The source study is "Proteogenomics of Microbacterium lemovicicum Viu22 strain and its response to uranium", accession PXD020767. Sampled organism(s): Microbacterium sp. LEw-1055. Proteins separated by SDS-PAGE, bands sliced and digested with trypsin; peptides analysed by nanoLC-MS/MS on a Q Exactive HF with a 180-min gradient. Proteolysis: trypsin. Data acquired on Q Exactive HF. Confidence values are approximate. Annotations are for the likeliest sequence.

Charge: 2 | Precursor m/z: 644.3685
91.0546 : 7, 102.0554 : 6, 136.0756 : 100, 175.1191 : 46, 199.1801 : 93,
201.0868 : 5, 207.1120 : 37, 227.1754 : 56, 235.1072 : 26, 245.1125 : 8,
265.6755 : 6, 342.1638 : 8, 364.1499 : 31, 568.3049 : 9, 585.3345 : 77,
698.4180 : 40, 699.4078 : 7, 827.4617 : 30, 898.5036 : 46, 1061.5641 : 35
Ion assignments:
175.1191 y1
585.3345 y5
698.4180 y6
827.4617 y7
898.5036 y8
1061.5641 y9
227.1754 b2
568.3049 y5-NH3
199.1801 a2
201.0868 internal AE
207.1120 internal YA-CO
235.1072 internal YA
364.1499 internal YAE
102.0554 imm. E
136.0756 imm. Y
Leading candidate: LLYAEIPALER
P(correct): 99%
Chemical formula: C60H98N14O17; Precursor mass error: -0.8 ppm; Intensity explained: 95%; Bonds covered: 6 of 10; Neutral mass: 1286.722 Da; Order not fixed by the main ion series: P7-E10